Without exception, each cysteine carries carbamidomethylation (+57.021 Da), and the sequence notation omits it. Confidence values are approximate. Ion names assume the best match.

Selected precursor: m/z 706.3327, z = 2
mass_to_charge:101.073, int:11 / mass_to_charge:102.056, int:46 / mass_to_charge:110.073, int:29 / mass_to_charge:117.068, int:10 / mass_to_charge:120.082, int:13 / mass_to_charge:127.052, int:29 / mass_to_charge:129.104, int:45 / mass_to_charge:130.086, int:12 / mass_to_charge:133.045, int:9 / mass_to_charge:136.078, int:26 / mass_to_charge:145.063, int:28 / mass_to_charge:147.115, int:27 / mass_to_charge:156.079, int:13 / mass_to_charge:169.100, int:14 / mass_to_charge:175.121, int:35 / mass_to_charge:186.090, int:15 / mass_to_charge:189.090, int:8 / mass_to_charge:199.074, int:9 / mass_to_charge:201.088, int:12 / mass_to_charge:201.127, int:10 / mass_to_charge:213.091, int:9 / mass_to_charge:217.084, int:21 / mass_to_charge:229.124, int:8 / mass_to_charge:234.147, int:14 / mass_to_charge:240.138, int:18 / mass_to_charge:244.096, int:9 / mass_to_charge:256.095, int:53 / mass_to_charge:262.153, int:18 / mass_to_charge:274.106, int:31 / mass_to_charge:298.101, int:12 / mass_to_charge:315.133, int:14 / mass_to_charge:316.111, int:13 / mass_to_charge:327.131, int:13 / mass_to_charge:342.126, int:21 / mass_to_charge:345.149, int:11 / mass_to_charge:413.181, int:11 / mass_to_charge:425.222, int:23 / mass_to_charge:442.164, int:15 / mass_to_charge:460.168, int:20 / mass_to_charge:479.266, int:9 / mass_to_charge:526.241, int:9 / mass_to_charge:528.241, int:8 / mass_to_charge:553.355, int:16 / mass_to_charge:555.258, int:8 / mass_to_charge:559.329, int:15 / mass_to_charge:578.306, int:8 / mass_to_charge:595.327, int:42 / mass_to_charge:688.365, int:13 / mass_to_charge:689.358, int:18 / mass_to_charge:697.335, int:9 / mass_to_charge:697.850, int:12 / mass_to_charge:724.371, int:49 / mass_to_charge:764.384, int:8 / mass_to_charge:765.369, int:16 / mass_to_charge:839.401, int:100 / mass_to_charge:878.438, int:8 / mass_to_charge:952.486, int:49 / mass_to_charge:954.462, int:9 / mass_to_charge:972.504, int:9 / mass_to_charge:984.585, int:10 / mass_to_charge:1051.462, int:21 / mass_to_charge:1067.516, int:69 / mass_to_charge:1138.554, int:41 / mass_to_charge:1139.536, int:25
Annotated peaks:
- imm E, 102.056
- a2, 117.068
- b2-H2O, 127.052
- imm Y, 136.078
- b2, 145.063
- y1, 175.121
- internal-SE-CO, 189.090
- internal-SE-H2O, 199.074
- internal-EA, 201.088
- internal-SE, 217.084
- b3-H2O, 256.095
- y2, 262.153
- b3, 274.106
- b4-H2O, 327.131
- b4, 345.149
- y3, 425.222
- b5-H2O, 442.164
- y5-NH3, 578.306
- y5, 595.327
- y6, 724.371
- y7, 839.401
- y8, 952.486
- y9, 1067.516
- y10, 1138.554
Candidate: GSEADIDEGLYSR
Chance of being right: 0.99
Chemical formula: C58H90N16O25
Calculated mass: 1410.6263 Da
Share of listed intensity explained: 57%
Bonds covered: 10 of 12
Protein: Ubiquitin-like modifier-activating enzyme 1 (UBA1, P22314)
Order taken from the database: G1-S2, G9-L10

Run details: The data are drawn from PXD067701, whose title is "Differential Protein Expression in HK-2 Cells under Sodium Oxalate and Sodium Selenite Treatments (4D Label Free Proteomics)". The sample was obtained from Homo sapiens. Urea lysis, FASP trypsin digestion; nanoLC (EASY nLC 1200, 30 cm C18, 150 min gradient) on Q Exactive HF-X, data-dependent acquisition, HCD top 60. Experimental condition: strain: HK-2; material: cells; treatment: sodium oxalate. The enzyme used for digestion was trypsin. Fragmentation mode: HCD.